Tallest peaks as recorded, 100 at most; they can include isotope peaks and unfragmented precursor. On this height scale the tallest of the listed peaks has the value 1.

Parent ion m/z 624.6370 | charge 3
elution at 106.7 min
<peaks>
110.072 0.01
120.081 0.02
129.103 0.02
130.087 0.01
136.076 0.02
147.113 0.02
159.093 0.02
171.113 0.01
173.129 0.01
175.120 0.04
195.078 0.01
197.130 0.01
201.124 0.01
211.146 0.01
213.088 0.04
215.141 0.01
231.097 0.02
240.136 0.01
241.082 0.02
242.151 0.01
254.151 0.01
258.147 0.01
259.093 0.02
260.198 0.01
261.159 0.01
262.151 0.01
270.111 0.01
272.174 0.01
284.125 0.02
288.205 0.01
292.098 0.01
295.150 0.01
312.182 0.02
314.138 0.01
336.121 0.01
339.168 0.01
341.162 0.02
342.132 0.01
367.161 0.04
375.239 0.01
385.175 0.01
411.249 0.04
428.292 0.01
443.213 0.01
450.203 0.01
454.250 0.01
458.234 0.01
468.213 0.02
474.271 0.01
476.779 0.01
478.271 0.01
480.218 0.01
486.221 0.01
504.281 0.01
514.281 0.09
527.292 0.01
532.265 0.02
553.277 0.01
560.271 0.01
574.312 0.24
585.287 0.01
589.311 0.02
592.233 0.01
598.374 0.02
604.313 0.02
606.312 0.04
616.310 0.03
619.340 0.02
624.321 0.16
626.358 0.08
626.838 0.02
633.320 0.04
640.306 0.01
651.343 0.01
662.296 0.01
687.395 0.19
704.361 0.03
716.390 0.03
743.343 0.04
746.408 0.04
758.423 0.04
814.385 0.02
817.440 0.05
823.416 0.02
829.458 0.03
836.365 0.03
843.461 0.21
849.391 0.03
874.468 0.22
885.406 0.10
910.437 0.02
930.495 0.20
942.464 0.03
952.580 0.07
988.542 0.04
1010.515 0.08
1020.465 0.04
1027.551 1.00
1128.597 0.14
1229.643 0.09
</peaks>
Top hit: EETPDATTPGWLYVHR
Assignment confidence: confident
Alternatives: none
Modified residues: none
Chemical formula: C84H122N22O27
Calculated monoisotopic mass: 1870.8850 Da
Explained intensity: 56%
Bonds covered: 10 of 15
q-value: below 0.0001
Organism: Toxoplasma gondii
Assignments: 110.072 = imm. H, 136.076 = imm. Y, 159.093 = imm. W, 175.120 = y1+, 213.088 = PD internal, 231.097 = a2+, 241.082 = b2-H2O+, 259.093 = b2+, 284.125 = PDA internal, 295.150 = y2-NH3+, 312.182 = y2+, 314.138 = TPD internal, 341.162 = PGW internal, 342.132 = b3-H2O+, 385.175 = TPDA internal, 411.249 = y3+, 486.221 = PDATT internal, 514.281 = y8++, 574.312 = y4+, 606.312 = y10-H2O++, 687.395 = y5+, 849.391 = b15++, 930.495 = y7+, 1010.515 = y8-NH3+, 1027.551 = y8+, 1128.597 = y9+, 1229.643 = y10+

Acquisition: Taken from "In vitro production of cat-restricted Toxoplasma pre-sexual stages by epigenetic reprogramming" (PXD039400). Species in the dataset: Homo sapiens and Toxoplasma gondii RH. Sample details: strain: RH AP2XII-1 mAID / AP2XI-2 mAID; material: infected human foreskin fibroblast cells; genotype: AP2XII-1 and AP2XI-2 conditional double knockdown (auxin-inducible degron); treatment: indole-3-acetic acid (AP2 depletion); time: 48 h; medium: DMEM with 10% fetal bovine serum. enzyme=trypsin. Acquisition was done on Q Exactive HF.